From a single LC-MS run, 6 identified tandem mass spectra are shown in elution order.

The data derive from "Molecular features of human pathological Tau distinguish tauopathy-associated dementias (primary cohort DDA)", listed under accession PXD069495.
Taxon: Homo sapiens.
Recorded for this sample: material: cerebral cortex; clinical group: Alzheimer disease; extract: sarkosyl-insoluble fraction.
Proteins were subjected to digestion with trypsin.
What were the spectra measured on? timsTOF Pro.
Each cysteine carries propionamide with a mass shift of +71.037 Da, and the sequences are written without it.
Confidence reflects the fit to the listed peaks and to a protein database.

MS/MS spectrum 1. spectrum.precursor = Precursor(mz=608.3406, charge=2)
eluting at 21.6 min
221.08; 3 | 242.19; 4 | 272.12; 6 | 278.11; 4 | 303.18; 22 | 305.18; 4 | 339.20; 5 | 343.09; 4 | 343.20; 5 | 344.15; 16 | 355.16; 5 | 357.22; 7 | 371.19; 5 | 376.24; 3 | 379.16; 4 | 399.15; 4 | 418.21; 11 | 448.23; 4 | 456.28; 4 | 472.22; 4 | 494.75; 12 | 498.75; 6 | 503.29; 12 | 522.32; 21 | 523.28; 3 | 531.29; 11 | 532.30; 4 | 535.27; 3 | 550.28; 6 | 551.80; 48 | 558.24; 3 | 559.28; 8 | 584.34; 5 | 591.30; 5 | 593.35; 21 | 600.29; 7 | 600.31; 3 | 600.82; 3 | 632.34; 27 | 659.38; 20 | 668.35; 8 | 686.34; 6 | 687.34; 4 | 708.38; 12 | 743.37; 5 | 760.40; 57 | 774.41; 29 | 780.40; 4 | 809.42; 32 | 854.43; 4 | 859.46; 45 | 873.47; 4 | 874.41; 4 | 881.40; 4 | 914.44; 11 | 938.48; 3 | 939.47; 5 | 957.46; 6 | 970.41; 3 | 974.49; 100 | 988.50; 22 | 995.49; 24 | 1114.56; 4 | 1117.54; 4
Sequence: LKDVQEQLSR
ID confidence: secure, 99%
Annotated peaks:
221.08; 3 "n/a" | 242.19; 4 "b2" | 272.12; 6 "n/a" | 278.11; 4 "n/a" | 303.18; 22 "n/a" | 305.18; 4 "n/a" | 339.20; 5 "b3-H2O" | 343.09; 4 "n/a" | 343.20; 5 "KDV internal" | 344.15; 16 "n/a" | 355.16; 5 "n/a" | 357.22; 7 "b3" | 371.19; 5 "EQL internal" | 376.24; 3 "n/a" | 379.16; 4 "n/a" | 399.15; 4 "n/a" | 418.21; 11 "n/a" | 448.23; 4 "n/a" | 456.28; 4 "b4" | 472.22; 4 "n/a" | 494.75; 12 "n/a" | 498.75; 6 "n/a" | 503.29; 12 "y4" | 522.32; 21 "n/a" | 523.28; 3 "n/a" | 531.29; 11 "n/a" | 532.30; 4 "n/a" | 535.27; 3 "n/a" | 550.28; 6 "n/a" | 551.80; 48 "y9++" | 558.24; 3 "n/a" | 559.28; 8 "n/a" | 584.34; 5 "b5" | 591.30; 5 "n/a" | 593.35; 21 "n/a" | 600.29; 7 "n/a" | 600.31; 3 "n/a" | 600.82; 3 "n/a" | 632.34; 27 "y5" | 659.38; 20 "n/a" | 668.35; 8 "n/a" | 686.34; 6 "n/a" | 687.34; 4 "n/a" | 708.38; 12 "n/a" | 743.37; 5 "y6-NH3" | 760.40; 57 "y6" | 774.41; 29 "n/a" | 780.40; 4 "n/a" | 809.42; 32 "n/a" | 854.43; 4 "n/a" | 859.46; 45 "y7" | 873.47; 4 "n/a" | 874.41; 4 "n/a" | 881.40; 4 "n/a" | 914.44; 11 "n/a" | 938.48; 3 "n/a" | 939.47; 5 "n/a" | 957.46; 6 "y8-NH3" | 970.41; 3 "n/a" | 974.49; 100 "y8" | 988.50; 22 "n/a" | 995.49; 24 "n/a" | 1114.56; 4 "n/a" | 1117.54; 4 "n/a"
Apparently also in the isolation window: VEDVDKLDQR (2+, m/z 608.82): y2 303.18, b3 344.15, y3 418.21, y4 531.29, b5 558.24, y5 659.38, b6 686.34, y6 774.41, y8 988.50

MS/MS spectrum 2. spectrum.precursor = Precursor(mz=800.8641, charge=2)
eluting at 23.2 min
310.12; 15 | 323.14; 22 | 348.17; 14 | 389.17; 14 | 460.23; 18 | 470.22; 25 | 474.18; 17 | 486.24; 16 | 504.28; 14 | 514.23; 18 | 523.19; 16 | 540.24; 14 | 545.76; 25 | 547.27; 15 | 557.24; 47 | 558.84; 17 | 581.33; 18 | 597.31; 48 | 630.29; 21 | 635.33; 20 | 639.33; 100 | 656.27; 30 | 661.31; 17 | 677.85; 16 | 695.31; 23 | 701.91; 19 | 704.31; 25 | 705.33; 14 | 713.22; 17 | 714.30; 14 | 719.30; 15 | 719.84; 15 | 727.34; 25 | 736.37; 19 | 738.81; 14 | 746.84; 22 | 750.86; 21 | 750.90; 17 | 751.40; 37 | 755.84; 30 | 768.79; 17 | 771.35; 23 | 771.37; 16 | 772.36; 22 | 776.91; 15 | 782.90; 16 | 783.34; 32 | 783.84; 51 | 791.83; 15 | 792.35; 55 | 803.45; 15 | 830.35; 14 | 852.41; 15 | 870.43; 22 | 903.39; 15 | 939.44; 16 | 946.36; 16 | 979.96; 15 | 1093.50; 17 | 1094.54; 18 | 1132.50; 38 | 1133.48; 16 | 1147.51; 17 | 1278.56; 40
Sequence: GHQFSCVCLHGDR
ID confidence: secure, 99%
Annotated peaks:
310.12; 15 "n/a" | 323.14; 22 "b3" | 348.17; 14 "n/a" | 389.17; 14 "n/a" | 460.23; 18 "n/a" | 470.22; 25 "b4" | 474.18; 17 "n/a" | 486.24; 16 "n/a" | 504.28; 14 "n/a" | 514.23; 18 "y8-NH3++" | 523.19; 16 "n/a" | 540.24; 14 "n/a" | 545.76; 25 "n/a" | 547.27; 15 "n/a" | 557.24; 47 "b5" | 558.84; 17 "n/a" | 581.33; 18 "n/a" | 597.31; 48 "y5" | 630.29; 21 "n/a" | 635.33; 20 "n/a" | 639.33; 100 "n/a" | 656.27; 30 "n/a" | 661.31; 17 "n/a" | 677.85; 16 "n/a" | 695.31; 23 "y11-NH3++" | 701.91; 19 "n/a" | 704.31; 25 "n/a" | 705.33; 14 "n/a" | 713.22; 17 "n/a" | 714.30; 14 "n/a" | 719.30; 15 "n/a" | 719.84; 15 "n/a" | 727.34; 25 "n/a" | 736.37; 19 "n/a" | 738.81; 14 "n/a" | 746.84; 22 "n/a" | 750.86; 21 "n/a" | 750.90; 17 "n/a" | 751.40; 37 "n/a" | 755.84; 30 "n/a" | 768.79; 17 "n/a" | 771.35; 23 "y6" | 771.37; 16 "n/a" | 772.36; 22 "n/a" | 776.91; 15 "n/a" | 782.90; 16 "n/a" | 783.34; 32 "n/a" | 783.84; 51 "n/a" | 791.83; 15 "n/a" | 792.35; 55 "parent-NH3++" | 803.45; 15 "n/a" | 830.35; 14 "b7" | 852.41; 15 "y7-H2O" | 870.43; 22 "y7" | 903.39; 15 "n/a" | 939.44; 16 "n/a" | 946.36; 16 "n/a" | 979.96; 15 "n/a" | 1093.50; 17 "n/a" | 1094.54; 18 "n/a" | 1132.50; 38 "n/a" | 1133.48; 16 "n/a" | 1147.51; 17 "n/a" | 1278.56; 40 "y10"

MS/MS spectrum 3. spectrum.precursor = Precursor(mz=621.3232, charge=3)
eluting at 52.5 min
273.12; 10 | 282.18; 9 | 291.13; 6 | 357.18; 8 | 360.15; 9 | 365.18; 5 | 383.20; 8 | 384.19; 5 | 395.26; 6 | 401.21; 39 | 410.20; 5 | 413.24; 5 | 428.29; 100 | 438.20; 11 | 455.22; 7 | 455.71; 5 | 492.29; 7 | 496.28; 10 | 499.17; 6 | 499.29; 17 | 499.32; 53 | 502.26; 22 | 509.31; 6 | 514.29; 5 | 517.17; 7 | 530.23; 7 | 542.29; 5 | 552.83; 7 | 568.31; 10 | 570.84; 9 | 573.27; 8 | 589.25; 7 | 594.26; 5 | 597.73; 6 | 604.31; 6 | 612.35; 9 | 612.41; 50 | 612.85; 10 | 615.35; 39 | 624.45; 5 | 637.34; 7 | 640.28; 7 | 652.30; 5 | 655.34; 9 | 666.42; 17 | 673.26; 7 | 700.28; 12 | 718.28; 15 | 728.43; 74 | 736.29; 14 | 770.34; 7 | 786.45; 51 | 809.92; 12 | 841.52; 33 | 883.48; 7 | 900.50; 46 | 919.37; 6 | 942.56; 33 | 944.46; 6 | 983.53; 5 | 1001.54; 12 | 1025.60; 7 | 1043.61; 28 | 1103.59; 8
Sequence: IISNASCTTNCLAPLAK
ID confidence: probable, 90%
Annotated peaks:
273.12; 10 "n/a" | 282.18; 9 "LAP internal" | 291.13; 6 "n/a" | 357.18; 8 "n/a" | 360.15; 9 "SNAS internal" | 365.18; 5 "n/a" | 383.20; 8 "n/a" | 384.19; 5 "n/a" | 395.26; 6 "LAPL internal" | 401.21; 39 "n/a" | 410.20; 5 "n/a" | 413.24; 5 "n/a" | 428.29; 100 "y4" | 438.20; 11 "n/a" | 455.22; 7 "n/a" | 455.71; 5 "n/a" | 492.29; 7 "n/a" | 496.28; 10 "n/a" | 499.17; 6 "n/a" | 499.29; 17 "b5" | 499.32; 53 "y5" | 502.26; 22 "n/a" | 509.31; 6 "n/a" | 514.29; 5 "n/a" | 517.17; 7 "n/a" | 530.23; 7 "n/a" | 542.29; 5 "n/a" | 552.83; 7 "n/a" | 568.31; 10 "b6-H2O" | 570.84; 9 "n/a" | 573.27; 8 "n/a" | 589.25; 7 "n/a" | 594.26; 5 "n/a" | 597.73; 6 "n/a" | 604.31; 6 "n/a" | 612.35; 9 "n/a" | 612.41; 50 "y6" | 612.85; 10 "n/a" | 615.35; 39 "n/a" | 624.45; 5 "n/a" | 637.34; 7 "n/a" | 640.28; 7 "n/a" | 652.30; 5 "n/a" | 655.34; 9 "n/a" | 666.42; 17 "n/a" | 673.26; 7 "n/a" | 700.28; 12 "n/a" | 718.28; 15 "n/a" | 728.43; 74 "n/a" | 736.29; 14 "n/a" | 770.34; 7 "n/a" | 786.45; 51 "y7" | 809.92; 12 "n/a" | 841.52; 33 "n/a" | 883.48; 7 "y8-NH3" | 900.50; 46 "y8" | 919.37; 6 "n/a" | 942.56; 33 "n/a" | 944.46; 6 "b9-H2O" | 983.53; 5 "y9-H2O" | 1001.54; 12 "y9" | 1025.60; 7 "n/a" | 1043.61; 28 "n/a" | 1103.59; 8 "n/a"
Apparently also in the isolation window: TPTTILLTPER (2+, m/z 621.36): y4 502.26, y5 615.35, y6 728.43, y7 841.52, y8 942.56, y9 1043.61

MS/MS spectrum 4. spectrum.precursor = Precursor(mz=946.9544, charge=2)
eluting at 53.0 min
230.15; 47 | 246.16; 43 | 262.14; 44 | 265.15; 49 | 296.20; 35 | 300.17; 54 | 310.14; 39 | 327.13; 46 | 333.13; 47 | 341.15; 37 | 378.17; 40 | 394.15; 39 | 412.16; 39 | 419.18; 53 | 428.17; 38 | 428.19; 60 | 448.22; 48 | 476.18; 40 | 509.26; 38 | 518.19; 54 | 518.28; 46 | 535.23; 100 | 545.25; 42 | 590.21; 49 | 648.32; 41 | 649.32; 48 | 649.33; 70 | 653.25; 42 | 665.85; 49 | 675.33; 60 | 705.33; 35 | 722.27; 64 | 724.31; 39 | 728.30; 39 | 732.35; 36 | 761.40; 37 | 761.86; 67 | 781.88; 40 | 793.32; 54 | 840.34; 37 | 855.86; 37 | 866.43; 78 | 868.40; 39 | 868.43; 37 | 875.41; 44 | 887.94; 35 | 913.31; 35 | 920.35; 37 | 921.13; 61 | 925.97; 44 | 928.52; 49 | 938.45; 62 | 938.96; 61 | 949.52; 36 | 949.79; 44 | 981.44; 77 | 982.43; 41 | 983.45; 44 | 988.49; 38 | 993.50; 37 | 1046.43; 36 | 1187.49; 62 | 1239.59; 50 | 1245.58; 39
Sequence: ALWCSEDKQILSADDK
ID confidence: probable, 90%
Annotated peaks:
230.15; 47 "n/a" | 246.16; 43 "n/a" | 262.14; 44 "y2" | 265.15; 49 "n/a" | 296.20; 35 "n/a" | 300.17; 54 "n/a" | 310.14; 39 "n/a" | 327.13; 46 "n/a" | 333.13; 47 "n/a" | 341.15; 37 "n/a" | 378.17; 40 "n/a" | 394.15; 39 "n/a" | 412.16; 39 "n/a" | 419.18; 53 "n/a" | 428.17; 38 "n/a" | 428.19; 60 "n/a" | 448.22; 48 "n/a" | 476.18; 40 "n/a" | 509.26; 38 "n/a" | 518.19; 54 "n/a" | 518.28; 46 "n/a" | 535.23; 100 "y5" | 545.25; 42 "b4" | 590.21; 49 "n/a" | 648.32; 41 "y6" | 649.32; 48 "n/a" | 649.33; 70 "n/a" | 653.25; 42 "n/a" | 665.85; 49 "n/a" | 675.33; 60 "n/a" | 705.33; 35 "n/a" | 722.27; 64 "n/a" | 724.31; 39 "n/a" | 728.30; 39 "n/a" | 732.35; 36 "n/a" | 761.40; 37 "y7" | 761.86; 67 "y13++" | 781.88; 40 "n/a" | 793.32; 54 "n/a" | 840.34; 37 "n/a" | 855.86; 37 "n/a" | 866.43; 78 "n/a" | 868.40; 39 "n/a" | 868.43; 37 "n/a" | 875.41; 44 "n/a" | 887.94; 35 "n/a" | 913.31; 35 "n/a" | 920.35; 37 "n/a" | 921.13; 61 "n/a" | 925.97; 44 "n/a" | 928.52; 49 "n/a" | 938.45; 62 "parent-NH3++" | 938.96; 61 "n/a" | 949.52; 36 "n/a" | 949.79; 44 "n/a" | 981.44; 77 "n/a" | 982.43; 41 "n/a" | 983.45; 44 "n/a" | 988.49; 38 "n/a" | 993.50; 37 "n/a" | 1046.43; 36 "n/a" | 1187.49; 62 "n/a" | 1239.59; 50 "n/a" | 1245.58; 39 "b10"

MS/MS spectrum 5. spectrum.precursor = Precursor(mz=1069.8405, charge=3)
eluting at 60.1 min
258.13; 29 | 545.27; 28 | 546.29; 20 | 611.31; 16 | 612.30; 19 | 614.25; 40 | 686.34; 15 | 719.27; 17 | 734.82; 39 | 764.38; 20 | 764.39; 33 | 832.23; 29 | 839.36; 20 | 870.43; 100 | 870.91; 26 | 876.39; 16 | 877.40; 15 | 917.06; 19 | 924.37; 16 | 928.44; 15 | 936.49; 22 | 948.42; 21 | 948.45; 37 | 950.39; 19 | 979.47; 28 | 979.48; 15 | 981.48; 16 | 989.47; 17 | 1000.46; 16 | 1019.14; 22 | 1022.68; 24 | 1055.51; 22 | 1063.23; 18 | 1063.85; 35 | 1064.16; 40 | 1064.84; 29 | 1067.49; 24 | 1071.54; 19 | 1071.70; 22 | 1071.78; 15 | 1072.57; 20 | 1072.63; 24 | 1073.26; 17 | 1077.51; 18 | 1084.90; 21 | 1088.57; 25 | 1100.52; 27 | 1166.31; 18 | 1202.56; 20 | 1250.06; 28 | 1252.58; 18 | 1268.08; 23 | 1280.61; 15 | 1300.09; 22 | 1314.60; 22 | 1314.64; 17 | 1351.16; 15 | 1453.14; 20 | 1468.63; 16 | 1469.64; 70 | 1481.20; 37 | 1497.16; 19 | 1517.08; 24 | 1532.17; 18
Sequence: CKLEEMGFKDTDPDSKPFSLQETYEAK
ID confidence: probable, 90%
Annotated peaks:
258.13; 29 "n/a" | 545.27; 28 "b4" | 546.29; 20 "n/a" | 611.31; 16 "y5" | 612.30; 19 "n/a" | 614.25; 40 "n/a" | 686.34; 15 "n/a" | 719.27; 17 "n/a" | 734.82; 39 "b12++" | 764.38; 20 "n/a" | 764.39; 33 "y13++" | 832.23; 29 "n/a" | 839.36; 20 "n/a" | 870.43; 100 "y15++" | 870.91; 26 "n/a" | 876.39; 16 "n/a" | 877.40; 15 "n/a" | 917.06; 19 "n/a" | 924.37; 16 "n/a" | 928.44; 15 "n/a" | 936.49; 22 "n/a" | 948.42; 21 "b16++" | 948.45; 37 "n/a" | 950.39; 19 "n/a" | 979.47; 28 "n/a" | 979.48; 15 "n/a" | 981.48; 16 "y8" | 989.47; 17 "n/a" | 1000.46; 16 "n/a" | 1019.14; 22 "n/a" | 1022.68; 24 "n/a" | 1055.51; 22 "n/a" | 1063.23; 18 "n/a" | 1063.85; 35 "parent-H2O+++" | 1064.16; 40 "parent-NH3+++" | 1064.84; 29 "n/a" | 1067.49; 24 "n/a" | 1071.54; 19 "n/a" | 1071.70; 22 "n/a" | 1071.78; 15 "n/a" | 1072.57; 20 "n/a" | 1072.63; 24 "n/a" | 1073.26; 17 "n/a" | 1077.51; 18 "n/a" | 1084.90; 21 "n/a" | 1088.57; 25 "n/a" | 1100.52; 27 "n/a" | 1166.31; 18 "n/a" | 1202.56; 20 "n/a" | 1250.06; 28 "n/a" | 1252.58; 18 "b10" | 1268.08; 23 "n/a" | 1280.61; 15 "n/a" | 1300.09; 22 "n/a" | 1314.60; 22 "n/a" | 1314.64; 17 "n/a" | 1351.16; 15 "n/a" | 1453.14; 20 "n/a" | 1468.63; 16 "b12" | 1469.64; 70 "n/a" | 1481.20; 37 "n/a" | 1497.16; 19 "n/a" | 1517.08; 24 "n/a" | 1532.17; 18 "n/a"

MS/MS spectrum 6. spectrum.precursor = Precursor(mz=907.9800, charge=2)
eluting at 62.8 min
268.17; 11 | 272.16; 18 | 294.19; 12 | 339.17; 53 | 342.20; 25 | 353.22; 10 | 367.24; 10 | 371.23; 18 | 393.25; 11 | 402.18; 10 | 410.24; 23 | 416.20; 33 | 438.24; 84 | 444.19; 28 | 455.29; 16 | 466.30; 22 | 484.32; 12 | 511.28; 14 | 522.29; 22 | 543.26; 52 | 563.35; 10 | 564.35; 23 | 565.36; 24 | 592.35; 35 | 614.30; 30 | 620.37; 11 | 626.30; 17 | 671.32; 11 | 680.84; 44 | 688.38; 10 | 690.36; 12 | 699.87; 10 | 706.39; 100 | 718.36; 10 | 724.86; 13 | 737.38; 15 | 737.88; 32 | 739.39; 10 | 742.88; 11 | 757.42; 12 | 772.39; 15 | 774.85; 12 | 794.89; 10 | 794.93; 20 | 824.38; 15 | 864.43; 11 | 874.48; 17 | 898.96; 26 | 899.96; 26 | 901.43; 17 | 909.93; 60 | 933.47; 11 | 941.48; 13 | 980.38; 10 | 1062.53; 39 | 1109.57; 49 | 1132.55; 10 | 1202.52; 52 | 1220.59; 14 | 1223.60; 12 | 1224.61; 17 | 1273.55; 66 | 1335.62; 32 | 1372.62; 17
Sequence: VELLHNPAFCSLATTK
ID confidence: probable, 90%
Annotated peaks:
268.17; 11 "n/a" | 272.16; 18 "SLA internal" | 294.19; 12 "n/a" | 339.17; 53 "n/a" | 342.20; 25 "b3" | 353.22; 10 "n/a" | 367.24; 10 "n/a" | 371.23; 18 "n/a" | 393.25; 11 "n/a" | 402.18; 10 "n/a" | 410.24; 23 "n/a" | 416.20; 33 "n/a" | 438.24; 84 "n/a" | 444.19; 28 "n/a" | 455.29; 16 "b4" | 466.30; 22 "n/a" | 484.32; 12 "n/a" | 511.28; 14 "b9++" | 522.29; 22 "n/a" | 543.26; 52 "n/a" | 563.35; 10 "n/a" | 564.35; 23 "a5" | 565.36; 24 "n/a" | 592.35; 35 "b5" | 614.30; 30 "n/a" | 620.37; 11 "y6" | 626.30; 17 "n/a" | 671.32; 11 "n/a" | 680.84; 44 "y12++" | 688.38; 10 "b6-H2O" | 690.36; 12 "n/a" | 699.87; 10 "n/a" | 706.39; 100 "b6" | 718.36; 10 "n/a" | 724.86; 13 "b13-H2O++" | 737.38; 15 "y13++" | 737.88; 32 "n/a" | 739.39; 10 "n/a" | 742.88; 11 "n/a" | 757.42; 12 "n/a" | 772.39; 15 "n/a" | 774.85; 12 "n/a" | 794.89; 10 "n/a" | 794.93; 20 "n/a" | 824.38; 15 "n/a" | 864.43; 11 "n/a" | 874.48; 17 "b8" | 898.96; 26 "parent-H2O++" | 899.96; 26 "n/a" | 901.43; 17 "n/a" | 909.93; 60 "n/a" | 933.47; 11 "n/a" | 941.48; 13 "y8" | 980.38; 10 "n/a" | 1062.53; 39 "n/a" | 1109.57; 49 "y10" | 1132.55; 10 "n/a" | 1202.52; 52 "n/a" | 1220.59; 14 "n/a" | 1223.60; 12 "y11" | 1224.61; 17 "y11 13C" | 1273.55; 66 "n/a" | 1335.62; 32 "n/a" | 1372.62; 17 "n/a"